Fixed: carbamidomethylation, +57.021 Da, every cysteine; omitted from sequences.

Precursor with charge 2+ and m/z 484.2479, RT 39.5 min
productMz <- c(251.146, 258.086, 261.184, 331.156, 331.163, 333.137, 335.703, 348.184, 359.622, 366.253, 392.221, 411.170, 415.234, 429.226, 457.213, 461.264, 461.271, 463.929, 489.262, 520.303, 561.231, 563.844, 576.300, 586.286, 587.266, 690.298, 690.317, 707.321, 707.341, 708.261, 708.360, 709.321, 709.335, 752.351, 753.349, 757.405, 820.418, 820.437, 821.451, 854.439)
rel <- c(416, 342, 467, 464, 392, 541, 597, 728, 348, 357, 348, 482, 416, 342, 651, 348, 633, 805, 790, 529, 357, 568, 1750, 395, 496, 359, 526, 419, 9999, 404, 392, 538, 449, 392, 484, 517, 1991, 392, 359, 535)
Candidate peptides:
#1 FLMDINSK: 99%
Modifications: none
Elemental formula: C43H70N10O13S
Theoretical neutral mass: 966.4845 Da
Mass error: -3.3 ppm
Share of listed intensity explained: 51%
Bonds covered: 5 of 7
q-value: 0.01
From protein: Exosome complex component Rrp4 (rrp4, A0ABY6HS72)
Measured neutral mass: 966.481 Da
Marked peaks: y6+ (707.341), y7+ (820.418), y5+ (576.300), y3+ (348.184), y4+ (461.271), y6-NH3+ (690.317), y3-NH3+ (331.163)

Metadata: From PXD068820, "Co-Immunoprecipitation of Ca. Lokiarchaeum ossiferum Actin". Source species: Candidatus Lokiarchaeum ossiferum. Recorded for this sample: material: formaldehyde-crosslinked cell lysate; treatment: anti-Lokiactin antibody pull-down; extract: immunoprecipitation, on-bead digest. The digesting enzyme was trypsin. Recorded on timsTOF HT.